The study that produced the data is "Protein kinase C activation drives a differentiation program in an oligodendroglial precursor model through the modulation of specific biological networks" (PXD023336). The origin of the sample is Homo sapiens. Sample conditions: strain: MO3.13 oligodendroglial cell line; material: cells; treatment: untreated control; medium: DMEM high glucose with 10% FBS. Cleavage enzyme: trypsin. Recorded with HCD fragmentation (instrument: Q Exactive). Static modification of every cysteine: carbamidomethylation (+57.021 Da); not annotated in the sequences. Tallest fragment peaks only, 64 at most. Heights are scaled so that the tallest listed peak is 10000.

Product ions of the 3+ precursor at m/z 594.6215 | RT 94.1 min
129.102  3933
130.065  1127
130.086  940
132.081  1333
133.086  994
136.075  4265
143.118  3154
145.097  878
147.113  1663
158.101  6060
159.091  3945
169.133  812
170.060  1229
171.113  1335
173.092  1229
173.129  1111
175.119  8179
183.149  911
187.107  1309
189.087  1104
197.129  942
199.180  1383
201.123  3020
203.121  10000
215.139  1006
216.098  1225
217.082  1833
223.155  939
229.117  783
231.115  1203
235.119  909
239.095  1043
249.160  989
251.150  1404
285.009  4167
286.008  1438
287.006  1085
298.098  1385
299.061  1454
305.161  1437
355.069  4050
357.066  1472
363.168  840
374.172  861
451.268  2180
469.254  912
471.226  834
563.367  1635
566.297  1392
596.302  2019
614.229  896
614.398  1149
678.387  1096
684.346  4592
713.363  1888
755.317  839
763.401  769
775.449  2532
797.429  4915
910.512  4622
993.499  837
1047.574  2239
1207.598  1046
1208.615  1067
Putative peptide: MVSEQCHLLSQFFR
How sure: 99%
Elemental formula: C78H120N22O22S2 | Calculated monoisotopic mass: 1780.8389 Da | Share of listed intensity explained: 33% | Backbone bonds with an ion: 8 of 13 | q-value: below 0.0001 | Protein match: tRNA (32-2'-O)-methyltransferase regulator THADA (THADA, Q6YHU6) | Protein positions: 1874-1887 | Measured neutral mass: 1780.843 Da | Stretches of unproven order: M1-V2, S3-Q5, S10-Q11
Fragment assignments:
129.102  3933 = none
130.065  1127 = none
130.086  940 = none
132.081  1333 = none
133.086  994 = none
136.075  4265 = none
143.118  3154 = none
145.097  878 = none
147.113  1663 = none
158.101  6060 = none
159.091  3945 = none
169.133  812 = none
170.060  1229 = none
171.113  1335 = none
173.092  1229 = none
173.129  1111 = none
175.119  8179 = y1
183.149  911 = none
187.107  1309 = none
189.087  1104 = none
197.129  942 = none
199.180  1383 = none
201.123  3020 = none
203.121  10000 = a2
215.139  1006 = none
216.098  1225 = none
217.082  1833 = none
223.155  939 = none
229.117  783 = none
231.115  1203 = b2
235.119  909 = none
239.095  1043 = none
249.160  989 = none
251.150  1404 = none
285.009  4167 = none
286.008  1438 = none
287.006  1085 = none
298.098  1385 = none
299.061  1454 = none
305.161  1437 = y2-NH3
355.069  4050 = none
357.066  1472 = none
363.168  840 = internal-SQF
374.172  861 = none
451.268  2180 = internal-HLLS
469.254  912 = y3
471.226  834 = none
563.367  1635 = none
566.297  1392 = none
596.302  2019 = none
614.229  896 = none
614.398  1149 = none
678.387  1096 = none
684.346  4592 = y5
713.363  1888 = none
755.317  839 = none
763.401  769 = none
775.449  2532 = none
797.429  4915 = y6
910.512  4622 = y7
993.499  837 = none
1047.574  2239 = y8
1207.598  1046 = y9
1208.615  1067 = none